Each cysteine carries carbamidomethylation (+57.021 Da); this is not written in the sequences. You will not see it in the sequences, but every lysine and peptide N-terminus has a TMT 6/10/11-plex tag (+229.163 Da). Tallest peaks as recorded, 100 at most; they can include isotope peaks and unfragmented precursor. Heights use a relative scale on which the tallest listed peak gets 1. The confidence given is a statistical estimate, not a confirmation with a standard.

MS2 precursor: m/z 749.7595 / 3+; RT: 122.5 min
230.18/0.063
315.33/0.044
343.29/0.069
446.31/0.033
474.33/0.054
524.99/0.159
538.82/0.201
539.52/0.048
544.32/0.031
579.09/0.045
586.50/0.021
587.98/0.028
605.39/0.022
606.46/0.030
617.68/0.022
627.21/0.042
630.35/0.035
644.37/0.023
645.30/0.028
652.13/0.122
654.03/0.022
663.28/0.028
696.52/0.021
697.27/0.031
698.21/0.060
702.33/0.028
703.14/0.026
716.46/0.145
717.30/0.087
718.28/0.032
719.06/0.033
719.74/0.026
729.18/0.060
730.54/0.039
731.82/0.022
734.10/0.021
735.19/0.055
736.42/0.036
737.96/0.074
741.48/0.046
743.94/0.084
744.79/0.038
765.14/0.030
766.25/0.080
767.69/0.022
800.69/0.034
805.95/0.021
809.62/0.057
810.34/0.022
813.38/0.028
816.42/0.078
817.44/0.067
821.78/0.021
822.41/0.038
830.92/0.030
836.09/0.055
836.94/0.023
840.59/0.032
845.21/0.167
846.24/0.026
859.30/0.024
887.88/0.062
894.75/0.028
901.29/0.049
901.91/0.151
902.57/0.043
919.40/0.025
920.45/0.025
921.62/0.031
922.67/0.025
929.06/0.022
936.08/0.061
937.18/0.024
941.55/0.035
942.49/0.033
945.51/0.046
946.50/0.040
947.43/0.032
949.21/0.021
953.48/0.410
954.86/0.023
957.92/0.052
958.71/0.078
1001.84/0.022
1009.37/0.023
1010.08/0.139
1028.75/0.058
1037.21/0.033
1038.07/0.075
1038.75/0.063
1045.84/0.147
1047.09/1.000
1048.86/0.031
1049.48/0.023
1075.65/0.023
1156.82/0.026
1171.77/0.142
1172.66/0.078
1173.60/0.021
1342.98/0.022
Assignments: y15(2+) (953.48), b5(2+) (538.82), b11(2+) (845.21), b12(2+) (901.91), b8(2+) (716.46), y11 (1171.77), b7(2+) (652.13), prec-H2O(3+) (743.94), y11 isotope (1172.66), y8 (816.42), b1 (343.29), b2 (474.33), y9 (945.51), y6 (630.35), b3 (605.39)
ID: IMMNKPEEVSALLTGR
Posterior probability: 0.99
Chemical formula: C92[13C]8H173N23[15N]2O28S2
Calculated mass: 2246.2532 Da
Explained intensity: 29%
Cleavages seen: 9 of 15
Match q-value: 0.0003
Protein: 26S proteasome non-ATPase regulatory subunit 11 (PAPYR_1388, A0ABQ8UUI3)
Residues: 223-238
Organism: Paratrimastix pyriformis
Measured neutral mass: 2246.257 Da
Stretches of unproven order: N4-K5, P6-E7, V9-S10, L13-R16

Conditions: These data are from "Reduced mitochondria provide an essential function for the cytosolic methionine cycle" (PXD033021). Sample source (organism): Paratrimastix pyriformis. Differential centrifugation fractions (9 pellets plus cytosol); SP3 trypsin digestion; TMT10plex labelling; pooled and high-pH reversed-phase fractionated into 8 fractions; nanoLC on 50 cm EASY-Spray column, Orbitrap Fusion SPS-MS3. Enzymatic digestion was performed using trypsin. Instrument: Orbitrap Fusion; fragmentation: CID. Low-resolution MS/MS; allow 0.5 m/z on fragment masses.